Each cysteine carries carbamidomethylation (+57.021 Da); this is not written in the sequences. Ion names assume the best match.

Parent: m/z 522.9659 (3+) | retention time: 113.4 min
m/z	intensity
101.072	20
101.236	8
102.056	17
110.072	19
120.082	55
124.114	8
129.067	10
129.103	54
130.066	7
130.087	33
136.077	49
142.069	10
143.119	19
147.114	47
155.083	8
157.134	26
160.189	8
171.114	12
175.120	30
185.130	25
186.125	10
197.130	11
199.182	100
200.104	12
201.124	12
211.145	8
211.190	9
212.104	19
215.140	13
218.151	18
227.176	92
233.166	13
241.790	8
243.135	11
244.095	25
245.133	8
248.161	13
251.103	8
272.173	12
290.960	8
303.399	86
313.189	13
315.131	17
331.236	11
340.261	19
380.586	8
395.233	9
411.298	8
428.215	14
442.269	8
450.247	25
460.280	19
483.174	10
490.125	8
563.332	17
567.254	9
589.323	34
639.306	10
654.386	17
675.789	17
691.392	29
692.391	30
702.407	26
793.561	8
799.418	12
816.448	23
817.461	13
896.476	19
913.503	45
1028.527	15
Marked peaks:
| m/z | ion |
|---|---|
| 147.114 | y1 +K |
| 218.151 | y2 +A |
| 331.236 | y3 +L |
| 460.280 | y4 +E |
| 589.323 | y5 +E |
| 702.407 | y6 +L |
| 816.448 | y7 +N |
| 913.503 | y8 +P |
| 1028.527 | y9 +D |
| 227.176 | b2 +IL |
| 340.261 | b3 +I |
| 411.298 | b4 +A |
| 654.386 | b6 +QD |
| 129.103 | y1-H2O |
| 130.087 | y1-NH3 |
| 201.124 | y2-NH3 |
| 442.269 | y4-H2O |
| 799.418 | y7-NH3 |
| 896.476 | y8-NH3 |
| 199.182 | a2 |
| 313.189 | IAQ internal |
| 315.131 | AQD internal |
| 428.215 | IAQD internal |
| 101.072 | imm(Q) |
| 102.056 | imm(E) |
Top candidate: ILIAQDPNLEELAK 99%
PTMs: none | Error: +6.0 ppm | Cleavages seen: 12 of 13 | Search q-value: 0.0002 | Taxon: Drosophila melanogaster | Order not fixed by the main ion series: none

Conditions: Taxon: Drosophila melanogaster. Digest: trypsin. Fragmentation used: HCD.